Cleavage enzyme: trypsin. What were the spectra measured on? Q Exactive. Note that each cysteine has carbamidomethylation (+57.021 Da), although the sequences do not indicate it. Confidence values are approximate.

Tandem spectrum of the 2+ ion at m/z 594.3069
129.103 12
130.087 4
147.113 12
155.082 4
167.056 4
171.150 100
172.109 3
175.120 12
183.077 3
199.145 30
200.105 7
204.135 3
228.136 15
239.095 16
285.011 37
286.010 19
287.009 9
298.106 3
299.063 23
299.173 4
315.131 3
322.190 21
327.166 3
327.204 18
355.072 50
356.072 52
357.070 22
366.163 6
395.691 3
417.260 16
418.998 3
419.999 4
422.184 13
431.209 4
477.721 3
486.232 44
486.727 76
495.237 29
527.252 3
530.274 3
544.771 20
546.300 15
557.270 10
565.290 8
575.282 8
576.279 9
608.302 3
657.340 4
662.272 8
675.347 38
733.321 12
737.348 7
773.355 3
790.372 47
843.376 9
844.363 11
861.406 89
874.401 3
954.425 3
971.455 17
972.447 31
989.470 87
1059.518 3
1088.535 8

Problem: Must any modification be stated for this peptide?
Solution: No.

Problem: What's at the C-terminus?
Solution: Residue: lysine (K).

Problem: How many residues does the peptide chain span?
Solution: 10 amino acid residues.

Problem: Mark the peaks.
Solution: y1 147.113; y3 417.260; y4 546.300; y5 675.347; y6 790.372; y6++ 395.691; y7 861.406; y7++ 431.209; y8 989.470; y8++ 495.237; y9 1088.535; y9++ 544.771; b2 199.145; b3 327.204; y1-H2O 129.103; y1-NH3 130.087; y5-H2O 657.340; y6-NH3 773.355; y8-H2O 971.455; y8-NH3 972.447; y8-H2O++ 486.232; y8-NH3++ 486.727; a2 171.150; int. QA-CO 172.109; int. QA 200.105; int. VQ 228.136; int. VQA 299.173; int. QAD 315.131

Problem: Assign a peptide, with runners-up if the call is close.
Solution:
- VVQADEENRK	99%

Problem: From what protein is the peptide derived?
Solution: (thale cress) hypothetical protein (AT9943_LOCUS11870, A0A7G2ES73), residues 164 to 173; it is shared, with other genes numbering 1.